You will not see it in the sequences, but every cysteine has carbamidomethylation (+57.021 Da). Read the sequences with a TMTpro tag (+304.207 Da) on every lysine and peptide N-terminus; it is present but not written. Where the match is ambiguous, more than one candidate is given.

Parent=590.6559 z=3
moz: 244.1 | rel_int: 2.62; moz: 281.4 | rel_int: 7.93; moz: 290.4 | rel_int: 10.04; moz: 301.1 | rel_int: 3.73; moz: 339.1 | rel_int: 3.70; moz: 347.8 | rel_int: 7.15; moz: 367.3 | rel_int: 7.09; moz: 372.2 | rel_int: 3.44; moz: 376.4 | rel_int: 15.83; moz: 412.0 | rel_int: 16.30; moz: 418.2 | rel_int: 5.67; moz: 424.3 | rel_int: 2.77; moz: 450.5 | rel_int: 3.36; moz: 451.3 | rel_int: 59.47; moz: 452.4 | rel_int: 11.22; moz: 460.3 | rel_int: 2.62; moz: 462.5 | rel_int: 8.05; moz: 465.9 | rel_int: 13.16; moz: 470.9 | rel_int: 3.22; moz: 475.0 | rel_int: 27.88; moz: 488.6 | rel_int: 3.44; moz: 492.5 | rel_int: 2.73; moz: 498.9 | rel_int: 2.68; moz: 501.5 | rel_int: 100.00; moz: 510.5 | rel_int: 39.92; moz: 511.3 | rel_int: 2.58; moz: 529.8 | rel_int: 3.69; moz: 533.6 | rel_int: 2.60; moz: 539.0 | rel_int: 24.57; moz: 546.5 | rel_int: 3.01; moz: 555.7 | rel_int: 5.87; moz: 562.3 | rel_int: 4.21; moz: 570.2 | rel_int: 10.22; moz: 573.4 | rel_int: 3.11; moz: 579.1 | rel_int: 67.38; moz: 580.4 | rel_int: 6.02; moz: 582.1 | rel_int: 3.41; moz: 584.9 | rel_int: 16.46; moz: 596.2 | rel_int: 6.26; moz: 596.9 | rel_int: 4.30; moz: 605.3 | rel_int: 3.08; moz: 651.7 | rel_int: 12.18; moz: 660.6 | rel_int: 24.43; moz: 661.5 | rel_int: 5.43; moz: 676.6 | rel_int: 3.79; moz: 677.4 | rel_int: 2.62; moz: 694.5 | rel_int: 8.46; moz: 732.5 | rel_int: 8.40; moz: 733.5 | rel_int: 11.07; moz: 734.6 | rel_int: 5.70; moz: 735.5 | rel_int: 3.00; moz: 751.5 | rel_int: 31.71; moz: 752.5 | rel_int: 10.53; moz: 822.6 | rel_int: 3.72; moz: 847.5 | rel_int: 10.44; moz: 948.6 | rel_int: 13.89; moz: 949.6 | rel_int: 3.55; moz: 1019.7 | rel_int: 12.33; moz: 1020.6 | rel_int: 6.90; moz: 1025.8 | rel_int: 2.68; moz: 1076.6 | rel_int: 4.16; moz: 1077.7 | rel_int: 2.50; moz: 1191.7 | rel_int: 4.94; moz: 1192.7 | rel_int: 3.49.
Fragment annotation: {"b7-H2O++": 501.5, "y1": 451.3, "b7++": 510.5, "y4": 751.5, "b6++": 475.0, "b8++": 539.0, "b10++": 660.6, "parent-H2O+++": 584.9, "y5++": 412.0, "y4++": 376.4, "b6": 948.6, "b6-H2O++": 465.9, "b7": 1019.7, "b10-H2O++": 651.7, "y1 13C": 452.4, "y4-H2O": 733.5, "y4 13C": 752.5, "b5": 847.5, "y2++": 290.4, "y3": 694.5, "b4": 732.5, "y6++": 462.5, "y3++": 347.8, "b9": 1191.7, "b8": 1076.6, "y3-H2O": 676.6, "y5": 822.6, "b6 13C": 949.6, "b9 13C": 1192.7, "b5++": 424.3, "b8 13C": 1077.7}
Candidate: IDQADTAGDQK (firm, 99%)
Elemental formula: C62[13C]14H126N16[15N]4O27; Calculated mass: 1768.9452 Da; Precursor mass error: +0.4 ppm; Explained intensity: 72%; Backbone bonds with an ion: 7 of 10; Taxon: Streptomyces venezuelae; Precursor neutral mass: 1768.946 Da

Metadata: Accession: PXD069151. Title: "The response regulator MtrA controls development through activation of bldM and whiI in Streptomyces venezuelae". The origin of the sample is Streptomyces venezuelae. Sample details: strain: NRRL B-65442; material: mycelium from agar colonies; time: 5 days; mixed channels: wild type and mtrA deletion, each on MYM agar and R2YE agar; genome: NZ_CP018074.1. Digestion of the proteins employed trypsin. Acquisition: CID on Orbitrap Eclipse. Low-resolution MS/MS; allow 0.5 m/z on fragment masses.